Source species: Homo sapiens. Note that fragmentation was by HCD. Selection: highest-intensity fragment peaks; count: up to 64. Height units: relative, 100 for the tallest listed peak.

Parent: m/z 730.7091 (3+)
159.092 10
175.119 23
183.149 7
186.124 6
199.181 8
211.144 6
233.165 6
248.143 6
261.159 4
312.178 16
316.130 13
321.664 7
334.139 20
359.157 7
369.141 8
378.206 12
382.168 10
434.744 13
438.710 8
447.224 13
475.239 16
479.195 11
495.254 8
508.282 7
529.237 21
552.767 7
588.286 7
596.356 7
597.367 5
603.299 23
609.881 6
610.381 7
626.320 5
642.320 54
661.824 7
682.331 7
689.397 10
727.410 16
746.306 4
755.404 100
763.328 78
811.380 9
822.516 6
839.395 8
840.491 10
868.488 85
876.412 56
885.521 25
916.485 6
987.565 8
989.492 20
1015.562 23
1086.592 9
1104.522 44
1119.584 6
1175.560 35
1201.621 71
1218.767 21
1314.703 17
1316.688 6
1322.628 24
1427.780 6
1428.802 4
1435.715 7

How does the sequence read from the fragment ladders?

The precursor at m/z 730.7091, charge 3+, has a neutral mass of 2189.105 Da.

y series read C-terminus first; origin at water plus a proton (19.018):
y1 175.119: +156.101 = R
y2 312.178: +137.059 = H
y3 475.239: +163.061 = Y
y4 603.299: +128.060 = Q
y5 763.328: +160.029 = C(+57.02)
y6 876.412: +113.084 = L/I
y7 989.492: +113.080 = L/I
y8 1104.522: +115.030 = D
y9 1175.560: +71.038 = A
y10 1322.628: +147.068 = F
y11 1435.715: +113.087 = L/I
The whole peptide (MH+) lies 754.40 above the last y ion, matching unidentified residues

Take a proton (1.007) as the start and read the b series from the N-terminus:
b 529.237: +528.230 = unidentified residues
b 642.320: +113.083 = L/I
b 755.404: +113.084 = L/I
b 868.488: +113.084 = L/I
b 1015.562: +147.074 = F
b 1086.592: +71.030 = A
b 1201.621: +115.029 = D
b 1314.703: +113.082 = L/I
b 1427.780: +113.077 = L/I

These steps get as far as <gap 528.230>LLLFADLLC(cam)QYHR, leaving the gaps open. Each L may be isoleucine.

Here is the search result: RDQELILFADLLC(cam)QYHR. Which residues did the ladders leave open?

528.230: RDQE, 528.229 by calculation
Peptide mass: 2189.105 Da (calculated).

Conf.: confident, 99%
What each peak is:
| m/z | ion |
|---|---|
| 175.119 | y1+ |
| 312.178 | y2+ |
| 475.239 | y3+ |
| 603.299 | y4+ |
| 763.328 | y5+ |
| 382.168 | y5++ |
| 876.412 | y6+ |
| 438.710 | y6++ |
| 989.492 | y7+ |
| 495.254 | y7++ |
| 1104.522 | y8+ |
| 552.767 | y8++ |
| 1175.560 | y9+ |
| 588.286 | y9++ |
| 1322.628 | y10+ |
| 661.824 | y10++ |
| 1435.715 | y11+ |
| 529.237 | b4+ |
| 642.320 | b5+ |
| 321.664 | b5++ |
| 755.404 | b6+ |
| 378.206 | b6++ |
| 868.488 | b7+ |
| 434.744 | b7++ |
| 1015.562 | b8+ |
| 508.282 | b8++ |
| 1086.592 | b9+ |
| 1201.621 | b10+ |
| 1314.703 | b11+ |
| 1427.780 | b12+ |
| 746.306 | y5-NH3+ |
| 727.410 | a6+ |
| 840.491 | a7+ |
| 987.565 | a8+ |
| 233.165 | LF-CO internal |
| 261.159 | LF internal |
| 334.139 | FAD internal |
| 447.224 | LFAD internal |